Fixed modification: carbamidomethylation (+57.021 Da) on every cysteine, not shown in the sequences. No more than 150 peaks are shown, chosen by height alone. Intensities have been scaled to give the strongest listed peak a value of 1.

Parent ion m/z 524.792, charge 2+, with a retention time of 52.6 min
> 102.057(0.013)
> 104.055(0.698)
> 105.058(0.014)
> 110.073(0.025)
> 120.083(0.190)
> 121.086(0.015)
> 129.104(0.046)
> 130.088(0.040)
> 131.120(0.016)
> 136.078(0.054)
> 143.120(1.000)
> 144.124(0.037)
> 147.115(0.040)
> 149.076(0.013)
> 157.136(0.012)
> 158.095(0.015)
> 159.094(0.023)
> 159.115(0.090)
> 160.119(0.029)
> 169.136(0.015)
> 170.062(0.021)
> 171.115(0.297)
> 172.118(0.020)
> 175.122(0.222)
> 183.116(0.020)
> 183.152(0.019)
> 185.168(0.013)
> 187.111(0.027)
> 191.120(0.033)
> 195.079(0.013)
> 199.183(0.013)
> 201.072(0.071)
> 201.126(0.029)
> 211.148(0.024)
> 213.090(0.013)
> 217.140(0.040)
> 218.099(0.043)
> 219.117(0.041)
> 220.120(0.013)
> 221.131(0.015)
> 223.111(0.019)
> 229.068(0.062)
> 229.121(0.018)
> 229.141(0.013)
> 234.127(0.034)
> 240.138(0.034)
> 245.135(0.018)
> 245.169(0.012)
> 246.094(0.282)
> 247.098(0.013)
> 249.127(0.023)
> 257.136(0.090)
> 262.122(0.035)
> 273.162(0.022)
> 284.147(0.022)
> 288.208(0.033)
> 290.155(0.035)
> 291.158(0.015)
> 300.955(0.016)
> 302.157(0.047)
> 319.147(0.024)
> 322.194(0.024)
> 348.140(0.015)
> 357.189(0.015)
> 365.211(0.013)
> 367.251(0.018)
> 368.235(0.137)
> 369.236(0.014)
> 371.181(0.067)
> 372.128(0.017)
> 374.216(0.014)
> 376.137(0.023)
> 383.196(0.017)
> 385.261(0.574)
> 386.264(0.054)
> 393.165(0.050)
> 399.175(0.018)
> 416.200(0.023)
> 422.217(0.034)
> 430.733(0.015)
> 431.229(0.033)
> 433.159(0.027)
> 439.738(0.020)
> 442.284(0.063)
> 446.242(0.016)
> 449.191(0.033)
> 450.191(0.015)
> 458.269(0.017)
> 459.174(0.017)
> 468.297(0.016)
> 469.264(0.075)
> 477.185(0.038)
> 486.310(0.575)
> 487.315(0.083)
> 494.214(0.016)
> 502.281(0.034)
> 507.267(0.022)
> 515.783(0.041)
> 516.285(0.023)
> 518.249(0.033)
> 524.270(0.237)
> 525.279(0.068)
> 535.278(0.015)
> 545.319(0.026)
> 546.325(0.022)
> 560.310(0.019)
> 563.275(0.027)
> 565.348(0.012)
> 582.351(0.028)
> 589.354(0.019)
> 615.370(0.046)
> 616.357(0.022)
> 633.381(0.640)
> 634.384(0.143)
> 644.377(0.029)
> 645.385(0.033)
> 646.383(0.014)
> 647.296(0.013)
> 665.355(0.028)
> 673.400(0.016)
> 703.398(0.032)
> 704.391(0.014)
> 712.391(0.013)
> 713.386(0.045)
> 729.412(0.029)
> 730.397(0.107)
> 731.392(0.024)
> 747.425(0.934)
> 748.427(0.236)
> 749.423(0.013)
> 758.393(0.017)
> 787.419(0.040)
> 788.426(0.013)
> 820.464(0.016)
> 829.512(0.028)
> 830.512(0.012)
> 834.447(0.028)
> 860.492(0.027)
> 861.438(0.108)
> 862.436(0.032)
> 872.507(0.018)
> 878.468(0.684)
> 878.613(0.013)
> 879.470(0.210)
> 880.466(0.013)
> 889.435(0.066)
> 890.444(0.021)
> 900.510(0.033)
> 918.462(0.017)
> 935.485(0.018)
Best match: GIMNFTPLR (0.99)
Modified residues: none
Formula: C47H77N13O12S
Calculated monoisotopic mass: 1047.5535 Da
Cleavages seen: 7 of 8
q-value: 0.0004
Precursor neutral mass: 1047.569 Da
Residues whose order the peaks leave open: G1-I2
Labelled peaks: {"143.120": "a2+", "747.425": "y6+", "104.055": "imm M", "878.468": "y7+", "633.381": "y5+", "486.310": "y4+", "385.261": "y3+", "171.115": "b2+", "246.094": "int. MN", "748.427": "y6+ 13C", "175.122": "y1+", "879.470": "y7+ 13C", "120.083": "imm F", "634.384": "y5+ 13C", "368.235": "y3-NH3+", "861.438": "y7-NH3+", "730.397": "y6-NH3+", "487.315": "y4+ 13C", "386.264": "y3+ 13C", "393.165": "int. MNF", "302.157": "b3+", "615.370": "y5-H2O+", "218.099": "int. MN-CO", "515.783": "p-H2O++", "217.140": "int. IM-CO", "144.124": "a2+ 13C", "262.122": "int. NF", "234.127": "int. NF-CO", "288.208": "y2+", "862.436": "y7-NH3+ 13C", "729.412": "y6-H2O+", "563.275": "b5+", "211.148": "int. PL", "249.127": "int. FT", "416.200": "b4+", "516.285": "p-H2O++ 13C", "284.147": "b3-H2O+", "616.357": "y5-NH3+", "172.118": "b2+ 13C", "439.738": "y7++", "183.152": "int. PL-CO", "367.251": "y3-H2O+", "399.175": "b4-NH3+", "245.135": "int. IM", "494.214": "int. MNFT", "468.297": "y4-H2O+", "430.733": "y7-H2O++", "535.278": "a5+", "121.086": "imm F 13C", "158.095": "y1-NH3+", "221.131": "int. FT-CO", "374.216": "y6++", "105.058": "imm M 13C", "369.236": "y3-NH3+ 13C", "247.098": "int. MN 13C", "365.211": "y6-H2O++", "880.466": "y7+ 13C2", "647.296": "b6-NH3+"}

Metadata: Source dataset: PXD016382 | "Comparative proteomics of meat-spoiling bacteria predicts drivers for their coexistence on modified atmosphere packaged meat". Recorded for this sample: material: bacterial cells; medium: meat simulation medium; time: exponential growth phase. The proteins had been digested by trypsin. Acquired on Q Exactive HF-X with HCD.